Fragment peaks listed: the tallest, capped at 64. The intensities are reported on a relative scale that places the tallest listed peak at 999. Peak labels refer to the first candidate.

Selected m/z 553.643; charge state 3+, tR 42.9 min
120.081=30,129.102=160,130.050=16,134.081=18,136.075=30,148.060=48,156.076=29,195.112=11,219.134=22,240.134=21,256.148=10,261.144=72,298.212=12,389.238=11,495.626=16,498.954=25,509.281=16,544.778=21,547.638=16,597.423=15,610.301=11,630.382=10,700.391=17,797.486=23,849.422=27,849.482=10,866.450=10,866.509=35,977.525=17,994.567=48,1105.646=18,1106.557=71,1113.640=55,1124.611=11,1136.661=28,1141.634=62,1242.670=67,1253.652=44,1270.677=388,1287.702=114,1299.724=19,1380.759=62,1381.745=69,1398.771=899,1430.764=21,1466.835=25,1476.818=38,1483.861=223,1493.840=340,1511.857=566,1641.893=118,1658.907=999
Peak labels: imm. F 120.081; y(1)-H2O 130.050; y(1) 148.060; y(2) 261.144; y(3) 389.238; precursor-H2O^3 547.638; b(5) 630.382; b(7)-NH3 849.482; b(7) 866.509; b(8) 994.567; a(9) 1113.640; b(9)-NH3 1124.611; b(9) 1141.634; b(10)-NH3 1253.652; b(10) 1270.677; b(11)-H2O 1380.759; b(11)-NH3 1381.745; b(11) 1398.771; a(12) 1483.861; b(12)-H2O 1493.840; b(12) 1511.857; precursor 1658.907
Rank 1: RGIFRVHQFEKIE (confidence 0.99)
Molecular formula: C76H119N23O19 | Calculated mass: 1657.9053 Da | Matched intensity: 80% | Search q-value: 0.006

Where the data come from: Organisms in this study: Homo sapiens and Human immunodeficiency virus 1. Protease: none. Data acquired on Q Exactive HF.